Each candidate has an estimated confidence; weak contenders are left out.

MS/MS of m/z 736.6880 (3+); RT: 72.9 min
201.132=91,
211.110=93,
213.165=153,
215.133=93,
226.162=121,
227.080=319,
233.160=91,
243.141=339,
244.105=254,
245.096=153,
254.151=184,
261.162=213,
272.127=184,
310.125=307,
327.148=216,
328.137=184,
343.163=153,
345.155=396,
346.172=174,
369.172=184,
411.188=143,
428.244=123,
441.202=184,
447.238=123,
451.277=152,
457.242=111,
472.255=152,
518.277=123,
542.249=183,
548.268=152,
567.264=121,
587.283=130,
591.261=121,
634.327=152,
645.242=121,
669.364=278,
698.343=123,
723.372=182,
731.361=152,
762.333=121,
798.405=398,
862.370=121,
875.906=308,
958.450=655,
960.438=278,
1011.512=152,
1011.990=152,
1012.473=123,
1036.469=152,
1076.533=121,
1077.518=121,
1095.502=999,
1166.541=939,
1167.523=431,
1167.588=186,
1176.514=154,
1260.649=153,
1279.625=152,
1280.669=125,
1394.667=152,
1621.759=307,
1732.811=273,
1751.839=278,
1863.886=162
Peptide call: WGTIEVENIAHC(cam)EFAYLR, 99%
Modifications: carbamidomethylation on C12 | Molecular formula: C100H146N26O29S | Monoisotopic mass: 2207.0470 Da | Precursor mass error: -2.2 ppm | Backbone bonds with an ion: 10 of 17 | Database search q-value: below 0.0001 | Observed mass: 2207.042 Da | Order taken from the database: W1-G2, V6-N8, F14-R18
Explained peaks:
| m/z | ion |
|---|---|
| 1095.50 | y8 |
| 1166.54 | y9 |
| 958.45 | y7 |
| 798.41 | y6 |
| 345.16 | b3 |
| 875.91 | y14++ |
| 1621.76 | y13 |
| 669.36 | y5 |
| 1732.81 | y14-H2O |
| 244.11 | b2 |
| 327.15 | b3-H2O |
| 1863.89 | y15 |
| 1279.63 | y10 |
| 587.28 | b5 |

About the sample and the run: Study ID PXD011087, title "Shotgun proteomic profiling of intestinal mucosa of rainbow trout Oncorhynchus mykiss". Organism of origin: Oncorhynchus mykiss. Posterior intestinal mucosa scraped, pooled from 3 fish, lysed in urea/thiourea/CHAPS buffer, FASP digestion with trypsin/Lys-C, iRT peptides spiked; microflow C18 LC on TripleTOF 5600+, information-dependent acquisition (Top-40) for library, SWATH for quantification. Experimental condition: material: posterior intestinal mucosa; treatment: mock exposure (sterile tryptic soya broth); time: 3 days post exposure; extract: FASP tryptic digest. The protease here was trypsin. Mass spectrometer: TripleTOF 5600.